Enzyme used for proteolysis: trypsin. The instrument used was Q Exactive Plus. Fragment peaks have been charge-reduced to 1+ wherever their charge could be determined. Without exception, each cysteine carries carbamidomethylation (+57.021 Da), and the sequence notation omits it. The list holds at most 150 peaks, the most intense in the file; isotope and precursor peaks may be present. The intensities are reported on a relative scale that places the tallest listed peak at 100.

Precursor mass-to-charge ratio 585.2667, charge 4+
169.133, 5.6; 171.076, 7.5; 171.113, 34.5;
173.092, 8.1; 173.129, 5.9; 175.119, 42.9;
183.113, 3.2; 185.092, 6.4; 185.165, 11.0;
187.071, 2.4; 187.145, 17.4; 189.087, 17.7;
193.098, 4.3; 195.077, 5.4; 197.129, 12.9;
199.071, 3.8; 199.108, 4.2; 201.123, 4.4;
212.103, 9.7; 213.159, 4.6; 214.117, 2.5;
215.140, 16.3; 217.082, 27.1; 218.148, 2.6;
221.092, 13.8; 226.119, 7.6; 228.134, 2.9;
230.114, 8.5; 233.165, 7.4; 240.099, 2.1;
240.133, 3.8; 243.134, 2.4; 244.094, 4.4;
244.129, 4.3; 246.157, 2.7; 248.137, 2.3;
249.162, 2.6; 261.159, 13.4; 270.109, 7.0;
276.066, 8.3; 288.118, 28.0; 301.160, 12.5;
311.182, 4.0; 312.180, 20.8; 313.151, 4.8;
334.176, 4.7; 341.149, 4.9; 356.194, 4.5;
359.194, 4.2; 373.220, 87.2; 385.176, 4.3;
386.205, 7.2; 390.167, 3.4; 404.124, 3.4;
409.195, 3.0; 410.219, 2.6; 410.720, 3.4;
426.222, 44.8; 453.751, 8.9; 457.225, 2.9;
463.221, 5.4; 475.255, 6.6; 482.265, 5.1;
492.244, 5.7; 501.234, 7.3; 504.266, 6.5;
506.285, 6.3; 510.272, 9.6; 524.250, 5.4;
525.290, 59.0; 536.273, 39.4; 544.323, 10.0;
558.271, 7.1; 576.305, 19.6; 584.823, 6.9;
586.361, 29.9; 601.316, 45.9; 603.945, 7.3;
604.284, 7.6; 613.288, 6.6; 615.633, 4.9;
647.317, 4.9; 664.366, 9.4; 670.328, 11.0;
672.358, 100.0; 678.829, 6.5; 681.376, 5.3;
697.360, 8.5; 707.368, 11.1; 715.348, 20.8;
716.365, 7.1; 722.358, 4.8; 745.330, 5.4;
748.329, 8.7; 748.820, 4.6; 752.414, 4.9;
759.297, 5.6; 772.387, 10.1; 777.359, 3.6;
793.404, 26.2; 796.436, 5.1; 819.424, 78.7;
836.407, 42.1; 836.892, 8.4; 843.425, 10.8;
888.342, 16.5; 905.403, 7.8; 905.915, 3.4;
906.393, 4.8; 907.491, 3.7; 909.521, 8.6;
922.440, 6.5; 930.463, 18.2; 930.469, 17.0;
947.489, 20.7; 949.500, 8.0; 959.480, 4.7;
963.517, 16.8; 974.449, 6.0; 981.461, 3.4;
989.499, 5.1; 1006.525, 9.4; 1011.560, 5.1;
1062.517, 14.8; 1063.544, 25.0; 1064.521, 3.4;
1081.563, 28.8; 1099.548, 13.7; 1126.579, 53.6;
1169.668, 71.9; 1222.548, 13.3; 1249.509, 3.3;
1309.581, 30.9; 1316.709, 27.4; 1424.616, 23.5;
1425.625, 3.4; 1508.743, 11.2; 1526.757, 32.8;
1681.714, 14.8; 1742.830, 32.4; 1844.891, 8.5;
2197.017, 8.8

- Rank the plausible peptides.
  1) AASEAVKDAAN[Deamidated]SCDQFFVNHR, almost certain

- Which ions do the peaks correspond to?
  175.12 (y1) | 312.18 (y2) | 426.22 (y3) | 525.29 (y4) | 672.36 (y5) | 819.42 (y6) | 410.22 (y6 2+) | 947.49 (y7) | 1062.52 (y8) | 1222.55 (y9) | 1309.58 (y10) | 1424.62 (y11) | 748.33 (y12 2+) | 1681.71 (y14) | 905.40 (y15 2+) | 603.95 (y15 3+) | 230.11 (b3) | 772.39 (b8) | 843.43 (b9) | 409.20 (y3-NH3) | 930.46 (y7-NH3) | 981.46 (y17-H2O 2+) | 212.10 (b3-H2O) | 341.15 (b4-H2O) | 270.11 (int. ASE-H2O) | 288.12 (int. ASE) | 386.21 (int. KDAA) | 404.12 (int. CDQ) | 604.28 (y15 3+ isotope) | 1425.63 (y11 isotope)

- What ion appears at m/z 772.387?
  You are looking at b8 at m/z 772.387, which corresponds to the first 8 residues (AASEAVKD), charge 1+.